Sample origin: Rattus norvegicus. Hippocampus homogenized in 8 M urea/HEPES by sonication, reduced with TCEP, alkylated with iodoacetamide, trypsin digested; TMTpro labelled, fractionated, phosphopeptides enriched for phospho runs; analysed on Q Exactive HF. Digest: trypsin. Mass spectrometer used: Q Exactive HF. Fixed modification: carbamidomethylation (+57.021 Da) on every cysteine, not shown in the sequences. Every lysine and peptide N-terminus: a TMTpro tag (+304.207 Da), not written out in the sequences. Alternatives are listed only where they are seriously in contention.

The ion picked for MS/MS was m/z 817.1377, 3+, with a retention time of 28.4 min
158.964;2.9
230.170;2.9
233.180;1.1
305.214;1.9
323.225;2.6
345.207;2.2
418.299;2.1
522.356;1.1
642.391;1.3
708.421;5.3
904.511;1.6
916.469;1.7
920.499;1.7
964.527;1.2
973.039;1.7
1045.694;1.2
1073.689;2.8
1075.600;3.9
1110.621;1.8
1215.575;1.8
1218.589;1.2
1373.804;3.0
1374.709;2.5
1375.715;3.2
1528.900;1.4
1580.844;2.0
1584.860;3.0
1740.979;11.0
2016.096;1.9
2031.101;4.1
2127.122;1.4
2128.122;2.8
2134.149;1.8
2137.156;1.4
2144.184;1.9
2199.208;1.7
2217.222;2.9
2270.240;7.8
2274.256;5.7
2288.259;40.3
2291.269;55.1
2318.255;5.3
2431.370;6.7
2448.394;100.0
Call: LSHKPSDRPN(deam)GEAK
Certainty: 90%
PTMs: deamidation on N10
Calculated mass: 2448.3907 Da
Backbone bonds with an ion: 8 of 13
Marked peaks:
305.214,cleaved tag
418.299,b1
522.356,y2
642.391,b3
708.421,y4
904.511,y11^2
920.499,y6
964.527,b12^2
973.039,y12^2
1373.804,b7
1375.715,y10